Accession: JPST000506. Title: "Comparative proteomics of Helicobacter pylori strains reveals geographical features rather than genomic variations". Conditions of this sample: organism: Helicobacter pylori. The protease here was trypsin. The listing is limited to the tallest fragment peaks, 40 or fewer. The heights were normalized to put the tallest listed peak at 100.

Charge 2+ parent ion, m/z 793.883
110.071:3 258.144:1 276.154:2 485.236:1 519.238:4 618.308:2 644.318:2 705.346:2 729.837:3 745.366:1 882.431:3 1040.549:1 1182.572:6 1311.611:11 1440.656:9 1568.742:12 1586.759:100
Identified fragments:
  1586.759 prec
  1311.611 b11
  1440.656 b12
  1182.572 b10
  519.238 y4
  882.431 b7
  110.071 imm. H
  644.318 b5
  276.154 y2
  618.308 y5
  705.346 y6
  745.366 b6
  485.236 b8(2+)
  258.144 y2-18
Top hit: MRNELTHSVNEEK
P(correct): 0.99
Mods: none | Molecular formula: C64H107N21O24S | Bond coverage: 8 of 12 | Observed mass: 1585.751 Da